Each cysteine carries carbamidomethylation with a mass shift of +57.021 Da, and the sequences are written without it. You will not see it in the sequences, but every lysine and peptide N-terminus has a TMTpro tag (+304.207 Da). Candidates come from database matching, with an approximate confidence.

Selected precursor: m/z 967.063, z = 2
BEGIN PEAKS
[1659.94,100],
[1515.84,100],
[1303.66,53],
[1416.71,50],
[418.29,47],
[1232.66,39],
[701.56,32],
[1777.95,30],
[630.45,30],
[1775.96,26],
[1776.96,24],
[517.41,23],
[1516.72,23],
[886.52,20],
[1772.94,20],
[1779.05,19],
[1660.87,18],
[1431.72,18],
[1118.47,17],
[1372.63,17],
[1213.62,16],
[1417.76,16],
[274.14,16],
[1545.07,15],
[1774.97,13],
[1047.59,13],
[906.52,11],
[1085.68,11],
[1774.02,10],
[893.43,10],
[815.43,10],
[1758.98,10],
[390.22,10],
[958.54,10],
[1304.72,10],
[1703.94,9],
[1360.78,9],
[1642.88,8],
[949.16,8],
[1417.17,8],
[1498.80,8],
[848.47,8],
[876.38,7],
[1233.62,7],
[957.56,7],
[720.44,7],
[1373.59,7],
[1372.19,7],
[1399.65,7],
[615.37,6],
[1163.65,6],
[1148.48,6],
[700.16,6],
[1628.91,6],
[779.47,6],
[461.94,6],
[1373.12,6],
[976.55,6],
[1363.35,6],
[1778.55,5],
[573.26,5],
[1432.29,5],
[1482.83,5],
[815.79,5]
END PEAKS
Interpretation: IVLANAAQQFALDVR 99%
Molecular formula: C81[13C]7H146N22[15N]2O24
Monoisotopic mass: 1932.1117 Da
Matched intensity: 68%
Backbone bonds with an ion: 13 of 14
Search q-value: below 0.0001
Measured neutral mass: 1932.111 Da
Fragment ions:
BEGIN PEAKS
[1659.94,100] = b13,
[1515.84,100] = y14,
[1303.66,53] = y12,
[1416.71,50] = y13,
[418.29,47] = b1,
[1232.66,39] = y11,
[701.56,32] = b4,
[1777.95,30] = unknown,
[630.45,30] = b3,
[1775.96,26] = unknown,
[1776.96,24] = unknown,
[517.41,23] = b2,
[1516.72,23] = y14 13C,
[886.52,20] = b6,
[1772.94,20] = unknown,
[1779.05,19] = unknown,
[1660.87,18] = b13 13C,
[1431.72,18] = b11,
[1118.47,17] = y10,
[1372.63,17] = unknown,
[1213.62,16] = b9,
[1417.76,16] = unknown,
[274.14,16] = y2,
[1545.07,15] = unknown,
[1774.97,13] = unknown,
[1047.59,13] = y9,
[906.52,11] = unknown,
[1085.68,11] = b8,
[1774.02,10] = unknown,
[893.43,10] = unknown,
[815.43,10] = b5,
[1758.98,10] = b14,
[390.22,10] = a1,
[958.54,10] = unknown,
[1304.72,10] = y12 13C,
[1703.94,9] = unknown,
[1360.78,9] = b10,
[1642.88,8] = b13-NH3,
[949.16,8] = unknown,
[1417.17,8] = unknown,
[1498.80,8] = y14-NH3,
[848.47,8] = y7,
[876.38,7] = unknown,
[1233.62,7] = y11 13C,
[957.56,7] = b7,
[720.44,7] = y6,
[1373.59,7] = unknown,
[1372.19,7] = unknown,
[1399.65,7] = y13-NH3,
[615.37,6] = unknown,
[1163.65,6] = unknown,
[1148.48,6] = unknown,
[700.16,6] = unknown,
[1628.91,6] = unknown,
[779.47,6] = unknown,
[461.94,6] = unknown,
[1373.12,6] = unknown,
[976.55,6] = y8,
[1363.35,6] = unknown,
[1778.55,5] = unknown,
[573.26,5] = y5,
[1432.29,5] = unknown,
[1482.83,5] = unknown,
[815.79,5] = unknown
END PEAKS

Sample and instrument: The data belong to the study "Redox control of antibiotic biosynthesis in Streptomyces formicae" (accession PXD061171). The sample material stems from Streptomyces formicae. Conditions of this sample: material: whole-cell biomass; medium: SFM agar; time: 5 days growth. The enzyme used for digestion was trypsin. Instrument: Orbitrap Eclipse; fragmentation: CID. Fragment m/z values are accurate only to about 0.5.